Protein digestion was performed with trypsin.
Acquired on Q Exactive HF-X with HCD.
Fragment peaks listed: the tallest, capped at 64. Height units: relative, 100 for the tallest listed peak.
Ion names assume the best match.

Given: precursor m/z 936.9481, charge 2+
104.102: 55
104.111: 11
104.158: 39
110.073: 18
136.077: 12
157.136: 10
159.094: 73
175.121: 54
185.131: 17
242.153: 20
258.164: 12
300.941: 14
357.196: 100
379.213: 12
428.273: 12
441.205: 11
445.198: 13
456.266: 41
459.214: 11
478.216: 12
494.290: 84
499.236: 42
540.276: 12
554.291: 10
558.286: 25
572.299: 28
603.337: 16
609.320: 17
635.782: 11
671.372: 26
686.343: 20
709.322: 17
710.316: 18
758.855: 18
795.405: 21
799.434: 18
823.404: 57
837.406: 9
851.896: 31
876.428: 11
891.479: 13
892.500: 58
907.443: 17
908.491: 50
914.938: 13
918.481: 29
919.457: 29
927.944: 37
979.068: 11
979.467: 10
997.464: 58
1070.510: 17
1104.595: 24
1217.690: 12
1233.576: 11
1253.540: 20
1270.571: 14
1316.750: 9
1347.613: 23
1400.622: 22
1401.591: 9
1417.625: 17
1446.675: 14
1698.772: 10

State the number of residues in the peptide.
Residues: 16.

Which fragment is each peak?
175.121 y1+
494.290 y3+
609.320 y4+
997.464 y8+
499.236 y8++
1270.571 y11+
635.782 y11++
1417.625 y12+
709.322 y12++
758.855 y13++
851.896 y14++
357.196 b3+
456.266 b4+
603.337 b5+
876.428 b8+
1698.772 b15+
1253.540 y11-NH3+
428.273 a4+
927.944 p-H2O++
136.077 Imm-Y
159.094 Imm-W

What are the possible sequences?
GIWVFGTDMAGEDYRR (secure)

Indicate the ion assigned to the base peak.
Peak at m/z 357.196, assigned b3+: the first 3 residues (GIW), charge 1+.

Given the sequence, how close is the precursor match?
With a calculated m/z of 936.9385, the error comes to +10.2 ppm.

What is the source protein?
23S rRNA (Guanosine(2251)-2'-O)-methyltransferase RlmB (rlmB, A0AB35G0M8, Leuconostoc gelidum), residues 177 to 192; number of other genes with the same peptide: 1.